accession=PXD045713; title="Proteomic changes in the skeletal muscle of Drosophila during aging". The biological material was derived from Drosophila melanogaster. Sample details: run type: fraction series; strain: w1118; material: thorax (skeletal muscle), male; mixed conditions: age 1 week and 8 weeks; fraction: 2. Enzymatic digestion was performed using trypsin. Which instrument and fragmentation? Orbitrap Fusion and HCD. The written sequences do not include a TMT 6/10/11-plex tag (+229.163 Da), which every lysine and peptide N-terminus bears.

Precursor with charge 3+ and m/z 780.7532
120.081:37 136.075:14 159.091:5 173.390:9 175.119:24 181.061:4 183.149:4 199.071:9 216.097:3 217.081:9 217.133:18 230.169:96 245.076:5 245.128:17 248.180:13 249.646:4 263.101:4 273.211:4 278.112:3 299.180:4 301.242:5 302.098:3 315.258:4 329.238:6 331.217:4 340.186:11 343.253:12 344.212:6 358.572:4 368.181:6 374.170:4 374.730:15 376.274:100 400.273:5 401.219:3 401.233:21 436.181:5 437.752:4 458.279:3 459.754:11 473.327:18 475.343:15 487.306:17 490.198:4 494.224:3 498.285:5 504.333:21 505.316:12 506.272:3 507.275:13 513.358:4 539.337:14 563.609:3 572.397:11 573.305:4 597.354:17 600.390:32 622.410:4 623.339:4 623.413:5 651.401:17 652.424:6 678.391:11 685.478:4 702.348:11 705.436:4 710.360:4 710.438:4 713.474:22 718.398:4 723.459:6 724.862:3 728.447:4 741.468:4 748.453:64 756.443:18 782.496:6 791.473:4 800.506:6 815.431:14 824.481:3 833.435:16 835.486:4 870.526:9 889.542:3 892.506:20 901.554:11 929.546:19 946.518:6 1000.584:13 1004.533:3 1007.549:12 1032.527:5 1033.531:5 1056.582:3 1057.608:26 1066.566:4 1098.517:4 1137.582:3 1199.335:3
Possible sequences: {"IGSLLSEAGFDEGSPFQK": "99%"}
Molecular formula: C100[13C]8H168N22[15N]2O33; Calculated monoisotopic mass: 2339.2415 Da; Share of listed intensity explained: 57%; Bonds covered: 15 of 17; Order not shown by the fragments: F10-E12
Explained peaks:
y1	376.274
y2	504.333
y3	651.401
y4	748.453
y4^2	374.730
y5	835.486
y6	892.506
b1	343.253
b2	400.273
b3	487.306
b4	600.390
b5	713.474
b6	800.506
b7	929.546
b8	1000.584
b9	1057.608
y6-18^2	437.752
b6-18	782.496
a1	315.258
a4	572.397
a5	685.478
a7	901.554
internal SE-18	199.071
internal SE	217.081
internal PF-28	217.133
internal DE	245.076
internal PF	245.128
internal FD	263.101
internal DEG	302.098
imm(F)	120.081
tag ion	230.169